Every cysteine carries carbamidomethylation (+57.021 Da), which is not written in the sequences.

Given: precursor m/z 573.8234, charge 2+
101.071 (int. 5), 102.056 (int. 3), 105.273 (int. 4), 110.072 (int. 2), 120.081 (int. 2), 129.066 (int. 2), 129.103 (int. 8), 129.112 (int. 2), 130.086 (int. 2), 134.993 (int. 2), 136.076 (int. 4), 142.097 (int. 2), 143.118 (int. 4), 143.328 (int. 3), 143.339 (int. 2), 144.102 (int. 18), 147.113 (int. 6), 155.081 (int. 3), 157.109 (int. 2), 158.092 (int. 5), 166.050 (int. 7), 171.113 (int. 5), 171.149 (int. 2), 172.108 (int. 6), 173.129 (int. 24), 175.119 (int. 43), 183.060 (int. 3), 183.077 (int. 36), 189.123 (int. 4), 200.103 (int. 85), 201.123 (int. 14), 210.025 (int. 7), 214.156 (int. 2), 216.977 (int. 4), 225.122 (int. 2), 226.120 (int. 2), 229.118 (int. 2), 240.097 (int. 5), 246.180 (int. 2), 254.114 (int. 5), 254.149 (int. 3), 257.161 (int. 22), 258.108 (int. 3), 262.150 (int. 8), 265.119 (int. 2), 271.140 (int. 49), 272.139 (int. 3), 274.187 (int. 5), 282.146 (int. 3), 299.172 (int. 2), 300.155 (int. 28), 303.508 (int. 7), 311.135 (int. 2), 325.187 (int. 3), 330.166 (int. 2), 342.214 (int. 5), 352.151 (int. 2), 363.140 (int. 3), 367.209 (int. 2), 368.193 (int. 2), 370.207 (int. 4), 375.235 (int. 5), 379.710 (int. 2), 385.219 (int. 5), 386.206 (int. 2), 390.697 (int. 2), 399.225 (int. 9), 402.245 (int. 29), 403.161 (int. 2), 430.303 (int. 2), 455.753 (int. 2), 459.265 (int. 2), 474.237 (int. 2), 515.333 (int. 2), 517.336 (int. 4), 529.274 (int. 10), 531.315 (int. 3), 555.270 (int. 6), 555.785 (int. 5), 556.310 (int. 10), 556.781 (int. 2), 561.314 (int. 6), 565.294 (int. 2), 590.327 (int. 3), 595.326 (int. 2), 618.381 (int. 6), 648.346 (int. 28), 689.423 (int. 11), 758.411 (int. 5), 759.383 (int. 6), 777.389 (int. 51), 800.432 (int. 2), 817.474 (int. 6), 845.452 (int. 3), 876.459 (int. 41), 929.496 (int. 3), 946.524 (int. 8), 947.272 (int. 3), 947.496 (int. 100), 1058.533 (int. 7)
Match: SLEQATSALVK
Conf.: good
Could also be: n/a
Mods: none | Chemical formula: C49H87N13O18 | Calculated mass: 1145.6292 Da | Precursor mass error: +2.7 ppm | From protein: Phosphoenolpyruvate carboxylase (ppc, A0ABT6TCB8)
What each peak is: 147.113 -> y(1) +K; 246.180 -> y(2) +V; 430.303 -> y(4) +AL; 517.336 -> y(5) +S; 618.381 -> y(6) +T; 689.423 -> y(7) +A; 817.474 -> y(8) +Q; 946.524 -> y(9) +E; 201.123 -> b(2) +SL; 330.166 -> b(3) +E; 129.103 -> y(1)-H2O; 130.086 -> y(1)-NH3; 929.496 -> y(9)-NH3; 173.129 -> a(2); 101.071 -> immonium Q; 102.056 -> immonium E

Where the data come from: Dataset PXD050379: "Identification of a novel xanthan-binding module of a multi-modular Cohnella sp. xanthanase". Material from Cohnella sp. was analysed. The sample: strain: 56 VKM B-36720; genome: JAZDQE000000000; material: culture supernatant (secretome); extract: in-gel tryptic digest. Digestion: trypsin. Mass spectrometer Q Exactive HF, fragmentation HCD.